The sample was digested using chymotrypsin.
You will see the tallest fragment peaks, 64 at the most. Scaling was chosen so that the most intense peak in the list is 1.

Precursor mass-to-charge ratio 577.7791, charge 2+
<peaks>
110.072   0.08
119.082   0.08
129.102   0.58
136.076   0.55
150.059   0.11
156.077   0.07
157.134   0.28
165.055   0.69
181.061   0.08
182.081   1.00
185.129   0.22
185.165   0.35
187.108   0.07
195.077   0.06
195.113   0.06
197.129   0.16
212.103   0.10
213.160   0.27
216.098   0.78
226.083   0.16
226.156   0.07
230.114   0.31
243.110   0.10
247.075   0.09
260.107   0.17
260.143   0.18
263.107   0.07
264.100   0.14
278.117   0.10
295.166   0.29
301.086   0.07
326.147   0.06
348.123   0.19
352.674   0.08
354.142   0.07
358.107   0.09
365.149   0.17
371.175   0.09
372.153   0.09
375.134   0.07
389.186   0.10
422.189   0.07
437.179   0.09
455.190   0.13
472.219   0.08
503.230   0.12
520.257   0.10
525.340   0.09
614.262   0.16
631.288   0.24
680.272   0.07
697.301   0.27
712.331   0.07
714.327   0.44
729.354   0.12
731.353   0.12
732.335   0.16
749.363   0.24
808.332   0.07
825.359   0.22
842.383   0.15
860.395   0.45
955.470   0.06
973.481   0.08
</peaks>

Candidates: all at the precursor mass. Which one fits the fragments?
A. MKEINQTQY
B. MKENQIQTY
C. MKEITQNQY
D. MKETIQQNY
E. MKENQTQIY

The answer is E, MKENQTQIY. Matches among the b and y ions: 4 for A, 6 for B, 4 for C, 4 for D and 9 for E.

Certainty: 99%
Annotated peaks: y1 at 182.081; y2 at 295.166; b2 at 260.143; b3 at 389.186; b4 at 503.230; b5 at 631.288; b6 at 732.335; b7 at 860.395; b8 at 973.481; b3-H2O at 371.175; b4-H2O++ at 243.110; b5-NH3 at 614.262; b6-H2O at 714.327; b7-H2O at 842.383; b7-NH3++ at 422.189; b8-H2O at 955.470; internal ENQ-H2O at 354.142; internal ENQ at 372.153; internal NQTQ at 472.219; imm Y at 136.076